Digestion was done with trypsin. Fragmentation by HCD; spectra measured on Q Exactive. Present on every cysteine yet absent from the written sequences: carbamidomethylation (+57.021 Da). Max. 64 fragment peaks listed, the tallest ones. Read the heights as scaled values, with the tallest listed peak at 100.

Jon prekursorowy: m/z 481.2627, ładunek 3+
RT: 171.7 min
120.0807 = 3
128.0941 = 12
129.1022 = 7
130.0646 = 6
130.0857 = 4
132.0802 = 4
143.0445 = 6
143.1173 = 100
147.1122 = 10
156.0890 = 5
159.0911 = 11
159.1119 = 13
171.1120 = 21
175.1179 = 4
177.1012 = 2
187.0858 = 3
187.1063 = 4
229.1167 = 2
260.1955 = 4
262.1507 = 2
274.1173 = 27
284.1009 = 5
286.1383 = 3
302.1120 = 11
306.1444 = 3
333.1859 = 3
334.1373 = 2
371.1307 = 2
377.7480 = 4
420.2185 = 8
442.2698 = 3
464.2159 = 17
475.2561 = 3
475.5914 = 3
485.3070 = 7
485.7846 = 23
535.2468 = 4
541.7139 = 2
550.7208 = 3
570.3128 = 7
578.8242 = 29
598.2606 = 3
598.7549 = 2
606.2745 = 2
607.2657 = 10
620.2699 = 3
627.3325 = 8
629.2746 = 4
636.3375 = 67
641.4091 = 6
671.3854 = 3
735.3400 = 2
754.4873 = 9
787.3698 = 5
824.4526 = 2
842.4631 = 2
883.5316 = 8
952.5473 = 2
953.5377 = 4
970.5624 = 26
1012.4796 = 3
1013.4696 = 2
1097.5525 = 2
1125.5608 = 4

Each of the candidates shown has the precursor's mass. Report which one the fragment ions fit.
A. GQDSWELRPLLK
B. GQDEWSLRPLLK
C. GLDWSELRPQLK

C
How many b and y ions does each candidate match? 3 for A, 3 for B and 14 for C.

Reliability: very strong
Labelled peaks:
m/z 129.10: y1-H2O
m/z 130.09: y1-NH3
m/z 143.12: a2
m/z 147.11: y1
m/z 159.09: immonium W
m/z 171.11: b2
m/z 229.12: internal-LD
m/z 260.20: y2
m/z 274.12: internal-WS
m/z 286.14: b3
m/z 302.11: internal-DW
m/z 377.75: y6²⁺
m/z 442.27: y7²⁺
m/z 475.26: precursor-H2O³⁺
m/z 475.59: precursor-NH3³⁺
m/z 485.31: y4
m/z 485.78: y8²⁺
m/z 570.31: y9-NH3²⁺
m/z 578.82: y9²⁺
m/z 627.33: y10-H2O²⁺
m/z 636.34: y10²⁺
m/z 641.41: y5
m/z 754.49: y6
m/z 883.53: y7
m/z 952.55: y8-H2O
m/z 953.54: y8-NH3
m/z 970.56: y8